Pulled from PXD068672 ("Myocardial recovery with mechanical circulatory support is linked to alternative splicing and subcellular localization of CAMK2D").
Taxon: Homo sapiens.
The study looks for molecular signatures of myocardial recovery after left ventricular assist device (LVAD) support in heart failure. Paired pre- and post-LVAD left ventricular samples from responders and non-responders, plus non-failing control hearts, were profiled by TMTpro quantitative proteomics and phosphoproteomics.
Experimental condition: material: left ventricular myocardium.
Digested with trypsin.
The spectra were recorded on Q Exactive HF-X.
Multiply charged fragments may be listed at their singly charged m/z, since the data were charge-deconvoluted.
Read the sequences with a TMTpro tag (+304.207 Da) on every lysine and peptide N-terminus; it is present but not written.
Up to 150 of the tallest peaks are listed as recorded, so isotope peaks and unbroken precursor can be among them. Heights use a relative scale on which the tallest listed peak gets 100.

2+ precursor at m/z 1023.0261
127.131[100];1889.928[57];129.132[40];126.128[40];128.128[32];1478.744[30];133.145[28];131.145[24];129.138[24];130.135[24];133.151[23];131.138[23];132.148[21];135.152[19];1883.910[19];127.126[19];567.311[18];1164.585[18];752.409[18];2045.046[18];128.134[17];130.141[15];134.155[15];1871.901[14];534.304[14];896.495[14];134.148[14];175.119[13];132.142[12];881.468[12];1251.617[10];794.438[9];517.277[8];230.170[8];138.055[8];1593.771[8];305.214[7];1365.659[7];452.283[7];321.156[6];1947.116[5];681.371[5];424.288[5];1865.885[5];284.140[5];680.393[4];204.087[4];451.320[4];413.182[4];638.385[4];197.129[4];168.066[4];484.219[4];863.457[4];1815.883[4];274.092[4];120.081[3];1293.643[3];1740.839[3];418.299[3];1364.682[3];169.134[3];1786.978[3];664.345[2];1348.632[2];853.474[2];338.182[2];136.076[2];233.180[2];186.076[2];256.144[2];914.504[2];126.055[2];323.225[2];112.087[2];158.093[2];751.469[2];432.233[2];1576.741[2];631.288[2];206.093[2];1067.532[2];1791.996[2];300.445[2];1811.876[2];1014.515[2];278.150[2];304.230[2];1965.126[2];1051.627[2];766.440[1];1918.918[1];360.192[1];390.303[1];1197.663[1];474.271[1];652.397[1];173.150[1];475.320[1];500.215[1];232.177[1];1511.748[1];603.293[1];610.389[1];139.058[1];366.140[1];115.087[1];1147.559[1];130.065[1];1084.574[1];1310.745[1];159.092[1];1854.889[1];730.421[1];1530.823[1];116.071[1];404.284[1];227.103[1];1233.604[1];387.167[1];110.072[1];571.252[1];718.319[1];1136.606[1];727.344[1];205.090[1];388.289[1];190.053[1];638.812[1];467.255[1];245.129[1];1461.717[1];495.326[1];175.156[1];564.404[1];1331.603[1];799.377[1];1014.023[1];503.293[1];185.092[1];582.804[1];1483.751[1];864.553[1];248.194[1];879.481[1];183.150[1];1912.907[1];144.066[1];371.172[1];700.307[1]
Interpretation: FDLNSPWEAFPVYR [almost certain]
Mods: only the fixed ones
Formula: C92[13C]7H138N20[15N]2O25
Theoretical neutral mass: 2044.0379 Da
Intensity explained: 75%
Protein match: NADH dehydrogenase [ubiquinone] iron-sulfur protein 3, mitochondrial (NDUFS3, O75489)
Fragment assignments: 112.087 -> imm(R-NH3), 120.081 -> imm(F), 126.128 -> tag reporter, 127.126 -> tag reporter, 127.131 -> tag reporter, 128.128 -> tag reporter, 128.134 -> tag reporter, 129.132 -> tag reporter, 129.138 -> tag reporter, 130.135 -> tag reporter, 130.141 -> tag reporter, 131.138 -> tag reporter, 131.145 -> tag reporter, 132.142 -> tag reporter, 132.148 -> tag reporter, 133.145 -> tag reporter, 133.151 -> tag reporter, 134.148 -> tag reporter, 134.155 -> tag reporter, 135.152 -> tag reporter, 136.076 -> imm(Y), 158.093 -> y1-NH3, 159.092 -> imm(W), 169.134 -> int PV-CO, 175.119 -> y1, 185.092 -> int SP, 197.129 -> int PV, 245.129 -> int FP, 256.144 -> int PW-CO, 284.140 -> int PW, 305.214 -> whole tag, 321.156 -> y2-NH3, 338.182 -> y2, 360.192 -> int PVY, 371.172 -> int SPW, 387.167 -> int WEA, 413.182 -> int PWE, 424.288 -> a1, 452.283 -> b1, 484.219 -> int PWEA, 500.215 -> int SPWE, 517.277 -> y4-NH3, 534.304 -> y4, 567.311 -> b2, 631.288 -> int PWEAF, 652.397 -> a3, 664.345 -> y5-NH3, 680.393 -> b3, 681.371 -> y5, 752.409 -> y6, 766.440 -> a4, 794.438 -> b4, 853.474 -> a5, 863.457 -> b5-H2O, 881.468 -> b5, 1014.023 -> precursor-H2O^2+, 1014.515 -> precursor-NH3^2+, 1067.532 -> y8, 1233.604 -> y10-H2O, 1251.617 -> y10, 1293.643 -> b8, 1348.632 -> y11-NH3, 1364.682 -> b9, 1365.659 -> y11, 1461.717 -> y12-NH3, 1478.744 -> y12, 1483.751 -> a10, 1511.748 -> b10, 1576.741 -> y13-NH3, 1593.771 -> y13, 2045.046 -> precursor